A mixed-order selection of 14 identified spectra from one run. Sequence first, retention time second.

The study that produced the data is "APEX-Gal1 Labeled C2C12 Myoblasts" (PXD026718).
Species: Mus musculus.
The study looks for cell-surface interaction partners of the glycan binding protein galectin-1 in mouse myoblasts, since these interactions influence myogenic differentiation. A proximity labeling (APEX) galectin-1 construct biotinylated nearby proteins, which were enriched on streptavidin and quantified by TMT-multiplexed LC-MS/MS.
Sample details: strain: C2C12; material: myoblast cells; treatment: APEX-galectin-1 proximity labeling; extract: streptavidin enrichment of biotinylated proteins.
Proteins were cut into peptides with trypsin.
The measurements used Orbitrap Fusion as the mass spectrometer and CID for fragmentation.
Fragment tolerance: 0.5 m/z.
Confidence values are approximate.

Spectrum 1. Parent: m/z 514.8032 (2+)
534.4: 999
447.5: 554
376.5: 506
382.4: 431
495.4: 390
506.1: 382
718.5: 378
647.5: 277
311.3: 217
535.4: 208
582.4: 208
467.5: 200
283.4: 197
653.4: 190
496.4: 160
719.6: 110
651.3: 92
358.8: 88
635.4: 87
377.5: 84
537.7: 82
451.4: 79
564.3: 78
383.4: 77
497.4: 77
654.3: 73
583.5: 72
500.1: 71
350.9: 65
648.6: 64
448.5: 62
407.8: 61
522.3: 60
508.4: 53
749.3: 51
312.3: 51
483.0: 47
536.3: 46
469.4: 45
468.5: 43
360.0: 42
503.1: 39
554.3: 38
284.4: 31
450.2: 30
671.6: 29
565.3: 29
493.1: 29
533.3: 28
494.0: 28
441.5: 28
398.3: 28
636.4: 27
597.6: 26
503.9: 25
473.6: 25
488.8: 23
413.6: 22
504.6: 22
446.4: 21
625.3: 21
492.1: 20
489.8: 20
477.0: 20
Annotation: 283.4: a2, 311.3: b2, 376.5: y1, 377.5: y1 isotope, 382.4: b3, 383.4: b3 isotope, 447.5: y2, 448.5: y2 isotope, 495.4: b4, 496.4: b4 isotope, 506.1: parent-H2O^2, 534.4: y3, 535.4: y3 isotope, 564.3: b5-H2O, 565.3: b5-H2O isotope, 582.4: b5, 583.5: b5 isotope, 635.4: b6-H2O, 636.4: b6-H2O isotope, 647.5: y4, 648.6: y4 isotope, 653.4: b6, 654.3: b6 isotope, 718.5: y5, 719.6: y5 isotope
Possible sequences:
#1 FYALSAK[TMT6plex]: near certain, 99%
Recorded at 84.4 min

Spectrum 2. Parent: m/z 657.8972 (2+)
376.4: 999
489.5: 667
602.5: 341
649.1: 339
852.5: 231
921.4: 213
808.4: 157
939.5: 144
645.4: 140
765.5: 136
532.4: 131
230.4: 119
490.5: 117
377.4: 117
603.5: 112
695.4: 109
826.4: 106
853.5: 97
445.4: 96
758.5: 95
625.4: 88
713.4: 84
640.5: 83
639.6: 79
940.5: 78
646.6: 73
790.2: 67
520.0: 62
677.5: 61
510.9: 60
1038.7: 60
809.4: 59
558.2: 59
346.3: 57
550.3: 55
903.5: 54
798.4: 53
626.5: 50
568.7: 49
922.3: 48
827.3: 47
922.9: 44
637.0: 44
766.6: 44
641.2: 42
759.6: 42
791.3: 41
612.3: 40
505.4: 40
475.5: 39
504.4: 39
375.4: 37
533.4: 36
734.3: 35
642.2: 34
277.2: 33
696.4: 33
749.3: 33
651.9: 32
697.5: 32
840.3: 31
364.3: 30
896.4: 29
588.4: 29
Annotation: 277.2: b2, 346.3: b3-H2O, 364.3: b3, 376.4: y1, 377.4: y1 isotope, 489.5: y2, 490.5: y2 isotope, 532.4: b5-H2O, 533.4: b5-H2O isotope, 550.3: b5, 602.5: y3, 603.5: y3 isotope, 649.1: parent-H2O^2, 695.4: b6-H2O, 696.4: b6-H2O isotope, 713.4: b6, 765.5: y4, 766.6: y4 isotope, 808.4: b7-H2O, 809.4: b7-H2O isotope, 826.4: b7, 827.3: b7 isotope, 852.5: y5, 853.5: y5 isotope, 921.4: b8-H2O, 922.3: b8-H2O isotope, 939.5: b8, 940.5: b8 isotope, 1038.7: y7
Possible sequences:
#1 LYSVSYLLK[TMT6plex]: near certain, 99%
Recorded at 124.4 min

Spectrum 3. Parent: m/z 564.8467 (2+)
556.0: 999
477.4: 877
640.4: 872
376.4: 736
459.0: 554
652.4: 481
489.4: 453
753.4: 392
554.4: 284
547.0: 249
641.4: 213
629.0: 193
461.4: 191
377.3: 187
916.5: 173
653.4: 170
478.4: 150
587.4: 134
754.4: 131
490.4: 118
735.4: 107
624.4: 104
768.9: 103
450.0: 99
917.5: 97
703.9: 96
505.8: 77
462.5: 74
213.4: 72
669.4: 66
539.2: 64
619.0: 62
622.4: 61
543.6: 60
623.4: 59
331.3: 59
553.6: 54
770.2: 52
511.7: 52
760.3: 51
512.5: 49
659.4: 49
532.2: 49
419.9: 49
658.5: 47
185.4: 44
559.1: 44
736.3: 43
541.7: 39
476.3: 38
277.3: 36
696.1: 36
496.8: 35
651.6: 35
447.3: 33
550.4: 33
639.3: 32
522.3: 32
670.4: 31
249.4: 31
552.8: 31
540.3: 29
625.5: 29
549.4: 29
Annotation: 376.4: y1, 450.0: y5-H2O^2, 459.0: y5^2, 461.4: a4, 477.4: y2, 478.4: y2 isotope, 489.4: b4, 490.4: b4 isotope, 556.0: parent-H2O^2, 622.4: y3-H2O, 624.4: a5, 640.4: y3, 641.4: y3 isotope, 652.4: b5, 653.4: b5 isotope, 735.4: b6-H2O, 736.3: b6-H2O isotope, 753.4: b6 or y4, 916.5: y5, 917.5: y5 isotope
Possible sequences:
#1 IVYLYTK[TMT6plex]: very likely, 95%
Recorded at 93.1 min

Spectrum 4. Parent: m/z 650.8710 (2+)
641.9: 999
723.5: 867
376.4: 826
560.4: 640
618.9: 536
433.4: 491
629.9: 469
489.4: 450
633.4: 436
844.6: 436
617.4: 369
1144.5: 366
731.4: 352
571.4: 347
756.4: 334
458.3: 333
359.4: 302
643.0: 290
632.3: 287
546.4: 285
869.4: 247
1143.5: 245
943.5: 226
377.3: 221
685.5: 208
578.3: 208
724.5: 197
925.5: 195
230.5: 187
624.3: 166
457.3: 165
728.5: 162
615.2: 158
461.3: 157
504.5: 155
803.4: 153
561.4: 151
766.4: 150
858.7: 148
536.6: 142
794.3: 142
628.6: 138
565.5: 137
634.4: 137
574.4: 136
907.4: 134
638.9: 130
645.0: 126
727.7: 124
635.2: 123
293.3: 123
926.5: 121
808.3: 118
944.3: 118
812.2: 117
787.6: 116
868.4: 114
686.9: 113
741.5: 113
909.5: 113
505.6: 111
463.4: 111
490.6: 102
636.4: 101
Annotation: 293.3: b2, 376.4: y1, 377.3: y1 isotope, 461.3: b4-H2O, 489.4: y2, 560.4: y3, 561.4: y3 isotope, 578.3: b5, 641.9: parent-H2O^2, 723.5: y4, 724.5: y4 isotope, 741.5: b6, 794.3: b7-H2O, 812.2: b7, 907.4: b8-H2O, 909.5: y6, 925.5: b8, 926.5: b8 isotope
Possible sequences:
#1 YEVSVYALK[TMT6plex]: near certain, 99%
Recorded at 109.0 min

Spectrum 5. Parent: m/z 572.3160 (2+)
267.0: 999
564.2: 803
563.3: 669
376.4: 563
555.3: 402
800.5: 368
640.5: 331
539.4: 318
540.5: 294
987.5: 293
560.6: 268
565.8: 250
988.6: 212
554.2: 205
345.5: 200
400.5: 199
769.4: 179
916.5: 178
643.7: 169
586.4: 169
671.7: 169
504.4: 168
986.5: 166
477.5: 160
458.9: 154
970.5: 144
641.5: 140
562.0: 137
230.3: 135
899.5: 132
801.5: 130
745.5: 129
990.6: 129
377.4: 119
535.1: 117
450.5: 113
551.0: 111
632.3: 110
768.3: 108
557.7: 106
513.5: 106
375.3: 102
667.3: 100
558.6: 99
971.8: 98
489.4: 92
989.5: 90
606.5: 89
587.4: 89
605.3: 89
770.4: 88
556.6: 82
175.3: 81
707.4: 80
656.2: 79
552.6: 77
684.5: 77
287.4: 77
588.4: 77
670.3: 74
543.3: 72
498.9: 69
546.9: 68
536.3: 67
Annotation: 375.3: b3, 376.4: y1, 377.4: y1 isotope, 458.9: y5^2, 504.4: b4, 539.4: y2, 563.3: parent-H2O^2, 564.2: parent-NH3^2, 605.3: b5, 640.5: y3, 641.5: y3 isotope, 768.3: b6, 769.4: y4, 770.4: y4 isotope, 899.5: y5-NH3, 916.5: y5
Possible sequences:
#1 LNFETYK[TMT6plex]: very likely, 95%
Recorded at 90.2 min

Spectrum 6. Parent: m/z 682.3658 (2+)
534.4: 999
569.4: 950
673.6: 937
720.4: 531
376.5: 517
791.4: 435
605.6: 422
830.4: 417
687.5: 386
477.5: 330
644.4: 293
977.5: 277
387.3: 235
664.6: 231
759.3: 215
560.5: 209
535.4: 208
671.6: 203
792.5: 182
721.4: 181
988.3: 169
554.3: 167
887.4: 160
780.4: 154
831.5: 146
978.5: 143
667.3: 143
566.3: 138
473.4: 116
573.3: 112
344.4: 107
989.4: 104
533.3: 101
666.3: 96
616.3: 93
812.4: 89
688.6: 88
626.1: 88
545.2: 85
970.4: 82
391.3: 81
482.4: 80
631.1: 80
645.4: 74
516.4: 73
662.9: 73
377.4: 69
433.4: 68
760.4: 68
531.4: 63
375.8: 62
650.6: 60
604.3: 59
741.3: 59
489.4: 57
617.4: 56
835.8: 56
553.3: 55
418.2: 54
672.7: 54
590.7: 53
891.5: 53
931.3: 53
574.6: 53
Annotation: 376.5: y1, 377.4: y1 isotope, 387.3: b3, 477.5: y2, 489.4: y7^2, 516.4: y3-H2O, 534.4: y3, 535.4: y3 isotope, 545.2: a4, 569.4: y8^2, 573.3: b4, 605.6: y4, 626.1: y9^2, 644.4: b5, 645.4: b5 isotope, 673.6: parent-H2O^2, 720.4: y5, 721.4: y5 isotope, 741.3: b6-H2O, 759.3: b6, 760.4: b6 isotope, 791.4: y6, 792.5: y6 isotope, 812.4: b7-H2O, 830.4: b7, 831.5: b7 isotope, 887.4: b8, 970.4: b9-H2O, 977.5: y7, 978.5: y7 isotope, 988.3: b9, 989.4: b9 isotope
Possible sequences:
#1 LLC[Carbamidomethyl]WADAGTK[TMT6plex]: near certain, 99%
Recorded at 102.1 min

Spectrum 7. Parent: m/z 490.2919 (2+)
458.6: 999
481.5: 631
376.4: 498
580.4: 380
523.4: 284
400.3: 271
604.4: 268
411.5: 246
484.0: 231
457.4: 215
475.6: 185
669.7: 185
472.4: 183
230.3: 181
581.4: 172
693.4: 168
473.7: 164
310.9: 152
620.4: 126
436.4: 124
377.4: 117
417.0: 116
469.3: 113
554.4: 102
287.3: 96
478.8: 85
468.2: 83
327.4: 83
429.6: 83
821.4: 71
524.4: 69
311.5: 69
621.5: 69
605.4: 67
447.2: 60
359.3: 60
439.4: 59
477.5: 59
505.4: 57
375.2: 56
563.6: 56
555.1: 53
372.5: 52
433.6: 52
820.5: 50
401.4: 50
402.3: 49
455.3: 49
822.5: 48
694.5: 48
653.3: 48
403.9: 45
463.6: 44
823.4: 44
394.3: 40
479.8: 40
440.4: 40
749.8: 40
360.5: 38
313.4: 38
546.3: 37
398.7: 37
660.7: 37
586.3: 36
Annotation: 287.3: b3, 359.3: y1-NH3, 376.4: y1, 377.4: y1 isotope, 400.3: b4, 401.4: b4 isotope, 411.5: y5^2, 457.4: b5, 481.5: parent-H2O^2, 523.4: y2, 524.4: y2 isotope, 580.4: y3, 581.4: y3 isotope, 586.3: b6-H2O, 604.4: b6, 605.4: b6 isotope, 693.4: y4, 694.5: y4 isotope
Possible sequences:
#1 SAQLGFK[TMT6plex]: near certain, 99%
Recorded at 74.0 min

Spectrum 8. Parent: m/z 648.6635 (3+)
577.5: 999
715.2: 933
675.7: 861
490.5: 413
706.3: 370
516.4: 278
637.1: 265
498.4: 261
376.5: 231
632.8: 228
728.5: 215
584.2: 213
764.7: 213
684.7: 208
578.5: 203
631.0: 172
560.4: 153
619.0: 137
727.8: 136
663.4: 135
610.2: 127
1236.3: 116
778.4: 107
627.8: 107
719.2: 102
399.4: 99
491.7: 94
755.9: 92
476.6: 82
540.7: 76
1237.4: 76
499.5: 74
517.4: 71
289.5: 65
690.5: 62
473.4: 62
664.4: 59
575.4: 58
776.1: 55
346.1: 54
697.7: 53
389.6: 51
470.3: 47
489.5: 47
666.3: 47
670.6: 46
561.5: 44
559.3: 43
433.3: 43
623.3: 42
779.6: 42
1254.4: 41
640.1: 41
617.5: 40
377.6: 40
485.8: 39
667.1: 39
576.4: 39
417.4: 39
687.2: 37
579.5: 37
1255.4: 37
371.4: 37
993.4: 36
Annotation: 376.5: y1, 377.6: y1 isotope, 399.4: b4-H2O, 417.4: b4, 473.4: y2-NH3, 476.6: y7^2, 490.5: y2, 498.4: b5-H2O, 499.5: b5-H2O isotope, 516.4: b5, 517.4: b5 isotope, 560.4: y3-NH3, 561.5: y3-NH3 isotope, 577.5: y3, 578.5: y3 isotope, 584.2: y9^2 or b11^2, 619.0: b12-H2O^2, 627.8: b12^2, 663.4: b6, 664.4: b6 isotope, 675.7: b13-H2O^2, 684.7: b13^2, 690.5: y4, 715.2: y11^2, 719.2: b14-H2O^2, 727.8: b14^2, 764.7: y12^2, 776.1: b15-H2O^2, 778.4: b7, 993.4: b9
Possible sequences:
#1 ESSLVFDSQSSSISNK[TMT6plex]: near certain, 99%
Recorded at 99.5 min

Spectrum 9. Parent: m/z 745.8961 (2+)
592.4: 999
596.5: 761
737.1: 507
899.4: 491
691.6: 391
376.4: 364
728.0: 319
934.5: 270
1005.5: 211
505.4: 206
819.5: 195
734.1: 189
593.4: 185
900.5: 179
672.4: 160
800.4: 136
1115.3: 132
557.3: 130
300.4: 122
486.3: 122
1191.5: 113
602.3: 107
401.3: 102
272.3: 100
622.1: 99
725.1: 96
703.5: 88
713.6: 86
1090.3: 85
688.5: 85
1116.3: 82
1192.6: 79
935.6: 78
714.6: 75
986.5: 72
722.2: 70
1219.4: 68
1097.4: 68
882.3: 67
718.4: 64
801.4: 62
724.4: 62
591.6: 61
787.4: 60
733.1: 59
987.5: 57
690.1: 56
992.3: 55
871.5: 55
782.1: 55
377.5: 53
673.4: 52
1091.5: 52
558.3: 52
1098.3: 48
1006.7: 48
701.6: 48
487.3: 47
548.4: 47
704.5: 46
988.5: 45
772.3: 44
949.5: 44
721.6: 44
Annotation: 272.3: a2, 300.4: b2, 376.4: y1, 377.5: y1 isotope, 401.3: y5-H2O^2, 486.3: b3, 505.4: y2, 557.3: b4, 558.3: b4 isotope, 592.4: y3, 593.4: y3 isotope, 596.5: y8^2, 672.4: b5, 691.6: y4, 737.1: parent-H2O^2, 800.4: b6, 819.5: y5, 871.5: a7, 882.3: b7-NH3, 899.4: b7, 900.5: b7 isotope, 934.5: y6, 935.6: y6 isotope, 986.5: b8, 1005.5: y7, 1006.7: y7 isotope, 1191.5: y8, 1192.6: y8 isotope
Possible sequences:
#1 LWWADQVSEK[TMT6plex]: near certain, 99%
Recorded at 120.6 min

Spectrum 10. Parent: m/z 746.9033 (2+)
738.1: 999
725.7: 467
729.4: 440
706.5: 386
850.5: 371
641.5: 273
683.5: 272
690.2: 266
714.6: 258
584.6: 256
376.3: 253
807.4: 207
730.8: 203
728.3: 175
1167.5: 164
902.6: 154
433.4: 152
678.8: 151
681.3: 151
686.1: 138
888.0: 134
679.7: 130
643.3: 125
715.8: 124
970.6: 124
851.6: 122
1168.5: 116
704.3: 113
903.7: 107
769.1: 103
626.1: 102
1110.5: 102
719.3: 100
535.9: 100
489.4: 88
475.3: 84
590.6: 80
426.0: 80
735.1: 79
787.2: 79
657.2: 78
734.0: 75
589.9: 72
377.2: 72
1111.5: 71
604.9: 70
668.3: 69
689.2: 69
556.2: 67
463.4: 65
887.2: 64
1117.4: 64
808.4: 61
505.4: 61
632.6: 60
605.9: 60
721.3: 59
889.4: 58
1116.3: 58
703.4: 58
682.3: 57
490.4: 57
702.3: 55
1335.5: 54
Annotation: 376.3: y1, 377.2: y1 isotope, 426.0: y5^2, 463.4: b5-NH3, 489.4: y2, 584.6: y8^2, 590.6: y3, 641.5: y9^2, 643.3: b6, 690.2: y10^2, 738.1: parent-H2O^2, 850.5: y5, 851.6: y5 isotope, 1110.5: y7, 1111.5: y7 isotope, 1117.4: b10, 1167.5: y8, 1168.5: y8 isotope
Possible sequences:
#1 NPNGPYPYTLK[TMT6plex]: near certain, 99%
Recorded at 91.3 min

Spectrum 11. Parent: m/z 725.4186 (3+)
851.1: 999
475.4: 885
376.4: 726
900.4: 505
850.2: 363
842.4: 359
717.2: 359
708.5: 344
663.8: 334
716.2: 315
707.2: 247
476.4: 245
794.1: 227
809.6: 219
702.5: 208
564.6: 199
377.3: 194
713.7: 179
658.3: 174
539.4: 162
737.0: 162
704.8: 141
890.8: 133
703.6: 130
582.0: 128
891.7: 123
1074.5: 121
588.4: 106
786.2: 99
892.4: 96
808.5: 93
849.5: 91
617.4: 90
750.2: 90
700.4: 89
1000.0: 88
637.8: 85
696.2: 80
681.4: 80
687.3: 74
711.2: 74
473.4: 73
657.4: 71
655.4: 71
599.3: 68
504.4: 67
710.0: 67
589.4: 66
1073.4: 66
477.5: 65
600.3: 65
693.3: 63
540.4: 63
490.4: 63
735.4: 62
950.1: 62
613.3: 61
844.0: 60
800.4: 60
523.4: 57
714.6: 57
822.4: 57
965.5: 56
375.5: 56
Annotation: 376.4: y1, 377.3: y1 isotope, 475.4: y2, 476.4: y2 isotope, 582.0: b8^2, 588.4: y3, 658.3: b4, 663.8: b9^2 or y12^3, 702.5: y4, 737.0: b10^2, 794.1: b11^2, 849.5: y5, 850.2: b12^2, 900.4: b13^2
Possible sequences:
#1 NADK[TMT6plex]PFLFYFNIVK[TMT6plex]: near certain, 99%
Recorded at 153.7 min

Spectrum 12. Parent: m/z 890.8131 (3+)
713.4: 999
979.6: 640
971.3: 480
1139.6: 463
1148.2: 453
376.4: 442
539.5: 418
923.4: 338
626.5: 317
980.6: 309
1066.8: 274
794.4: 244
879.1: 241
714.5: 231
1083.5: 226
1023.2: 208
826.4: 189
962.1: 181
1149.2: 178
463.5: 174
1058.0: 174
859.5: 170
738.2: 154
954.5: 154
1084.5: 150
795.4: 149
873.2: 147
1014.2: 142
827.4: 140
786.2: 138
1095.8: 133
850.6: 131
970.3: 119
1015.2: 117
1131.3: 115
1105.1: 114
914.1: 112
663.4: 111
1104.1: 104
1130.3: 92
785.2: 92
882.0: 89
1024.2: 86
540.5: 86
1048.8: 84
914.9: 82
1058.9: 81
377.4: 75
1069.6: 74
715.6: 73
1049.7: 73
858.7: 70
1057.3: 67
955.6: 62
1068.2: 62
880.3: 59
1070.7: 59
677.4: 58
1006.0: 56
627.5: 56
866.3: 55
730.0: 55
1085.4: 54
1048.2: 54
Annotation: 376.4: y1, 377.4: y1 isotope, 539.5: y2, 540.5: y2 isotope, 626.5: y3, 627.5: y3 isotope, 713.4: y4, 714.5: y4 isotope, 738.2: b11^2, 794.4: b12^2, 826.4: y5, 914.1: b14-H2O^2, 923.4: b14^2, 954.5: y6, 955.6: y6 isotope, 979.6: b15^2, 1014.2: b16-H2O^2, 1023.2: b16^2, 1066.8: b17^2, 1083.5: y7, 1084.5: y7 isotope, 1148.2: b18^2
Possible sequences:
#1 SK[TMT6plex]ELTTEIDNNIEQISSYK[TMT6plex]: near certain, 99%
Recorded at 125.9 min

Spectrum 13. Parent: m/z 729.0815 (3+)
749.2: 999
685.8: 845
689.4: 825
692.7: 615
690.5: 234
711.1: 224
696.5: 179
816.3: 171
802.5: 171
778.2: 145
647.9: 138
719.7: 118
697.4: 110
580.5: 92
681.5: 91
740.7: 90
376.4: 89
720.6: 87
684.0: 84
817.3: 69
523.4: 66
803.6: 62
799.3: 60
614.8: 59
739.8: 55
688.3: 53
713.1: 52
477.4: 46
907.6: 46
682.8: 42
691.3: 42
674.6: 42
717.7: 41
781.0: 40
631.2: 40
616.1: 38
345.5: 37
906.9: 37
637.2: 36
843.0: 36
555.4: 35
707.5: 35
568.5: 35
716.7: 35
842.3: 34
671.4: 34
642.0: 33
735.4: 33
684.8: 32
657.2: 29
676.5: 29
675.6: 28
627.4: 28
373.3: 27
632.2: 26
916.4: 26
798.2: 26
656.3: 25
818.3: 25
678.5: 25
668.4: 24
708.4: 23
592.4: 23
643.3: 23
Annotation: 373.3: b3, 376.4: y1, 477.4: y2, 580.5: y6^2, 592.4: y3, 631.2: b5, 647.9: y13^3, 685.8: y8^2, 688.3: b6, 689.4: y4, 690.5: y4 isotope, 692.7: b10^2, 749.2: b11^2, 778.2: y10^2, 802.5: y5, 803.6: y5 isotope, 816.3: b7, 817.3: b7 isotope
Possible sequences:
#1 IMQEEGQPLK[TMT6plex]LPDTK[TMT6plex]: near certain, 99%
Recorded at 96.1 min

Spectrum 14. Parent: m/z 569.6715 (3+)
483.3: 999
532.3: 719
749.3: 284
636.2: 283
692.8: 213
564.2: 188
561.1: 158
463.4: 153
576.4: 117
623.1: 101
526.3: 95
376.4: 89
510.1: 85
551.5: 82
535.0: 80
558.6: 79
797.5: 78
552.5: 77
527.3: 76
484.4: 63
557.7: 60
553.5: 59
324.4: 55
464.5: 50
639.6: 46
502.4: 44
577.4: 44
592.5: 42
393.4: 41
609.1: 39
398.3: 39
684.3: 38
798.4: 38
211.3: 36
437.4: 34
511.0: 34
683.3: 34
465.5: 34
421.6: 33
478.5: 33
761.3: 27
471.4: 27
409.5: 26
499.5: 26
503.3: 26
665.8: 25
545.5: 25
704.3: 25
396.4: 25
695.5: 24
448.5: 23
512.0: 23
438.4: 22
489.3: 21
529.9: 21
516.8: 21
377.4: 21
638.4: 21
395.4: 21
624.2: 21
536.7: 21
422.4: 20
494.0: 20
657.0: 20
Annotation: 211.3: b2, 324.4: b3, 376.4: y1, 377.4: y1 isotope, 437.4: b4, 463.4: y2, 464.5: y2 isotope, 532.3: y12^3, 535.0: y7^2, 576.4: y3, 577.4: y3 isotope, 623.1: b11^2, 636.2: y9^2, 639.6: b6, 692.8: y10^2, 749.3: y11^2
Possible sequences:
#1 IPLLSDLNHQISK[TMT6plex]: near certain, 99%
Recorded at 113.3 min